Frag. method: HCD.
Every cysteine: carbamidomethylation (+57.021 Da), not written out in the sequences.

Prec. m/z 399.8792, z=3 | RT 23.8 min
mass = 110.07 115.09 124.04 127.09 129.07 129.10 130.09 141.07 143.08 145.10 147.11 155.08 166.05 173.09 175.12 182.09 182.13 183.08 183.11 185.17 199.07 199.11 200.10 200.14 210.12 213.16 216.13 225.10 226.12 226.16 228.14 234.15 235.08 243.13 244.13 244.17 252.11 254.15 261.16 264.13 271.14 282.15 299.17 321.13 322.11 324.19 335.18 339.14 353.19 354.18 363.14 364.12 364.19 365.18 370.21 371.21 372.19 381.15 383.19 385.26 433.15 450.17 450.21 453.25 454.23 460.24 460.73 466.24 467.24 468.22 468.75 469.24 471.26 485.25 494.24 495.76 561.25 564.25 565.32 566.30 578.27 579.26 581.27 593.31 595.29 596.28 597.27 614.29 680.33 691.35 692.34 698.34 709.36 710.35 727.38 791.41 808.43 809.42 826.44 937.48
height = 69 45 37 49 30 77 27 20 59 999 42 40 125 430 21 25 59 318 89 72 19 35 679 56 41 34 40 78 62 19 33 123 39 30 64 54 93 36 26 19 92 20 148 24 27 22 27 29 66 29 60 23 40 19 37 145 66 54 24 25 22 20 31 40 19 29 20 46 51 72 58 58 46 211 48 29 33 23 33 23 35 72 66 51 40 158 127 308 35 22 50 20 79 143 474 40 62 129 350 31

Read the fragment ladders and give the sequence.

The 3+ precursor at m/z 399.8792 corresponds to a neutral mass of 1196.616 Da.

With water plus a proton (19.018) as the starting point, the y ladder from the C-terminus reads:
y1 147.11: +128.09 = K
y2 234.15: +87.04 = S
y3 371.21: +137.06 = H
y4 485.25: +114.04 = N
y5 614.29: +129.04 = E
y6 727.38: +113.09 = L/I
y7 826.44: +99.06 = V
Final y -> MH+: 371.18 = an unresolved gap

b series from the N-terminal end, starting value H+ (1.007):
b2 173.09: +172.08 = a gap consistent with A + T
b3 244.13: +71.04 = A
b4 372.19: +128.06 = Q
b5 471.26: +99.07 = V

These steps get as far as {172.08}AQVLENHSK, leaving the gaps open. L stands for leucine or isoleucine, which have the same mass.

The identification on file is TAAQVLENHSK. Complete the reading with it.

- TA: calculated 172.085, observed 172.08
The whole peptide comes to 1196.615 Da, against 1196.616 measured.

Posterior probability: 99%
Identified fragments: 145.10 is a2+; 200.10 is AQ internal; 727.38 is y6+; 173.09 is b2+; 826.44 is y7+; 614.29 is y5+; 485.25 is y4+; 596.28 is y5-H2O+; 299.17 is AQV internal; 371.21 is y3+; 710.35 is y6-NH3+; 809.42 is b8-H2O+; 597.27 is y5-NH3+; 234.15 is y2+; 252.11 is NH internal; 271.14 is AAQ internal; 709.36 is y6-H2O+; 225.10 is HS internal; 129.10 is y1-H2O+; 468.22 is y4-NH3+; 185.17 is VL-CO internal; 110.07 is imm(H); 372.19 is b4+; 353.19 is y3-H2O+; 244.13 is b3+; 226.12 is b3-H2O+; 808.43 is y7-H2O+; 363.14 is ENH-H2O internal; 143.08 is AA internal; 468.75 is y8-H2O++; 469.24 is y8-NH3++; 200.14 is QV-CO internal; 381.15 is ENH internal; 467.24 is y4-H2O+; 494.24 is LENH internal; 471.26 is b5+; 115.09 is AA-CO internal; 147.11 is y1+; 216.13 is a3+; 155.08 is b2-H2O+; 364.19 is y6++; 453.25 is b5-H2O+; 370.21 is AAQV internal; 213.16 is VL internal; 228.14 is QV internal; 937.48 is y8-NH3+; 243.13 is LE internal; 354.18 is b4-H2O+; 130.09 is y1-NH3+; 454.23 is b5-NH3+